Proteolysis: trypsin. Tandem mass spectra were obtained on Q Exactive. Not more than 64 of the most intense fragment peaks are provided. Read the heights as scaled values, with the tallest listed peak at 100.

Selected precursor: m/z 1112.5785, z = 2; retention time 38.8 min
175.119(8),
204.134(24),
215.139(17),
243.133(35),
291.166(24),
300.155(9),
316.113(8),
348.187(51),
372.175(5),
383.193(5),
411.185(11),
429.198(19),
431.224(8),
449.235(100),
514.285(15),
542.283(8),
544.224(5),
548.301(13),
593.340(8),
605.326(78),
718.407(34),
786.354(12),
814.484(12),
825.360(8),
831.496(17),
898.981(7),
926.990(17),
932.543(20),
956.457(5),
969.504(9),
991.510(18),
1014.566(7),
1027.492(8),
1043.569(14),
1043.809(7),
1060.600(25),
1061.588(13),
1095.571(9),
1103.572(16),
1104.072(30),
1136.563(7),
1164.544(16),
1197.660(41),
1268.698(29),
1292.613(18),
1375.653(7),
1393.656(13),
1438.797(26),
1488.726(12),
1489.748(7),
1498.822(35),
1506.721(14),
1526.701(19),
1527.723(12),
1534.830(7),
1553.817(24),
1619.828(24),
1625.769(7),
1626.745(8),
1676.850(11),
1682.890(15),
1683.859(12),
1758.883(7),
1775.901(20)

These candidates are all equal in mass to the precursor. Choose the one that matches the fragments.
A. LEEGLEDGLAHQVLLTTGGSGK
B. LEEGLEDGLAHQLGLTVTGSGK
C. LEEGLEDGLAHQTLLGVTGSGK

The answer is C, LEEGLEDGLAHQTLLGVTGSGK. Tally of matched b and y ions: 21 for A, 25 for B and 29 for C.

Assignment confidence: near certain, 99%
Explained peaks: 204.134: y2, 215.139: a2, 243.133: b2, 291.166: y3, 300.155: internal-EGL, 316.113: internal-EEG, 348.187: y4, 372.175: b3, 411.185: b4-18, 429.198: b4, 431.224: y5-18, 449.235: y5, 514.285: a5, 542.283: b5, 548.301: y6, 605.326: y7, 718.407: y8, 786.354: b7, 825.360: b8-18, 831.496: y9, 926.990: y19^2+, 932.543: y10, 956.457: b9, 991.510: y20^2+, 1027.492: b10, 1043.569: y11-17, 1060.600: y11, 1103.572: precursor-18^2+, 1104.072: precursor-17^2+, 1136.563: a11, 1164.544: b11, 1197.660: y12, 1268.698: y13, 1292.613: b12, 1375.653: b13-18, 1393.656: b13, 1438.797: y15, 1488.726: b14-18, 1553.817: y16, 1619.828: b15, 1676.850: b16, 1758.883: b17-17, 1775.901: b17